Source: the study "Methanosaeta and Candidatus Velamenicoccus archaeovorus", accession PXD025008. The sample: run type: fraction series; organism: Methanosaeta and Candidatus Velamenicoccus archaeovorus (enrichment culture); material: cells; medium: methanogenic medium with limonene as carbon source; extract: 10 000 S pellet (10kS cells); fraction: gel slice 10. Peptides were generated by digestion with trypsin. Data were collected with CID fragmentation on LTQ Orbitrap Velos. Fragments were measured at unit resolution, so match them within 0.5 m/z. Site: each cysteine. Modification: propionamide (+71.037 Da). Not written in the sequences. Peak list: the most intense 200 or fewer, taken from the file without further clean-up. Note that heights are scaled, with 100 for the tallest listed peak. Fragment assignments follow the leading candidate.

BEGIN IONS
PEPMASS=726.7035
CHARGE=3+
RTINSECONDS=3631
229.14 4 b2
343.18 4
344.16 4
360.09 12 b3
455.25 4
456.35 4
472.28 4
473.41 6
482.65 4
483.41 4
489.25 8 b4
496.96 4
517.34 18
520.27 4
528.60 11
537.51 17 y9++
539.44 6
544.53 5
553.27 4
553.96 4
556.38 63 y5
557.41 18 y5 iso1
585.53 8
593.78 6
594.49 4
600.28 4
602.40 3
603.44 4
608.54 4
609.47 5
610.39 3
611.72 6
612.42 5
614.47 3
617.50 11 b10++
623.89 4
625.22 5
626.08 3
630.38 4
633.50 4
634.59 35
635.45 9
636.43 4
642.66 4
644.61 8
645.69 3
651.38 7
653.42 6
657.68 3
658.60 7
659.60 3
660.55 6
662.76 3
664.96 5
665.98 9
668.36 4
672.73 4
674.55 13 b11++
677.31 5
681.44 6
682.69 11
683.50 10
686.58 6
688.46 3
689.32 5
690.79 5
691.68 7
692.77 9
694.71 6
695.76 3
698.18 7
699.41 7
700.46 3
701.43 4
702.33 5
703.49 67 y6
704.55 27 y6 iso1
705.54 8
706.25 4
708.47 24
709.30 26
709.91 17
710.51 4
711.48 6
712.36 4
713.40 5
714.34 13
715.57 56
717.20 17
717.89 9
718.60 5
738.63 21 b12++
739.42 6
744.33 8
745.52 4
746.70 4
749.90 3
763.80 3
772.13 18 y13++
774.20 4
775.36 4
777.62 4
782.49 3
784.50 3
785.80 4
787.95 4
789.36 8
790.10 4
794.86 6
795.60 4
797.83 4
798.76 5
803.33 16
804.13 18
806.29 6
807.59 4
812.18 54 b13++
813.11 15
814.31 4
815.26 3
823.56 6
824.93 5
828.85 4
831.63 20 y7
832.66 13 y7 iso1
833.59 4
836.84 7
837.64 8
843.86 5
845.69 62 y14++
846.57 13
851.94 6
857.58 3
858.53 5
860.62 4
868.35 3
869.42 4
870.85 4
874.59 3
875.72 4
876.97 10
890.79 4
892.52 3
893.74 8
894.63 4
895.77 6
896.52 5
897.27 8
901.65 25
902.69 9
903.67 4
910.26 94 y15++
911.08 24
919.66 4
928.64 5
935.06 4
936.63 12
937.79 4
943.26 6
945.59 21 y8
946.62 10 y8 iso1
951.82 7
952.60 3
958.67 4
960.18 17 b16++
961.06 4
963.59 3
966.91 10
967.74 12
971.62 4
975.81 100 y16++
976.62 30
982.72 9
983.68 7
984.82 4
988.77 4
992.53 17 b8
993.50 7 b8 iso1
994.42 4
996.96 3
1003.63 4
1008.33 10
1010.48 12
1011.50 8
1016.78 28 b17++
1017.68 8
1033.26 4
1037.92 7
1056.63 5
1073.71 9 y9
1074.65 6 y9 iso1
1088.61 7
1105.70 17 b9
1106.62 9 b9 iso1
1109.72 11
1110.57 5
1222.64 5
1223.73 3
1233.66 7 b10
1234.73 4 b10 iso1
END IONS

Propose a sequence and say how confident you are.
#1 NNMEFDKIIQNQFPAQIK (confidence 0.99)

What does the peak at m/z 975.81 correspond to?
For m/z 975.81, the assignment is y16++: the last 16 residues (MEFDKIIQNQFPAQIK), charge 2+.

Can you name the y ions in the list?
y5, y6, y7, y8, y9, y13, y14, y15 and y16.

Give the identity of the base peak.
The ion at m/z 975.81 is y16++, corresponding to the last 16 residues (MEFDKIIQNQFPAQIK), charge 2+.

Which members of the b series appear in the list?
b2, b3, b4, b8, b9, b10, b11, b12, b13, b16 and b17.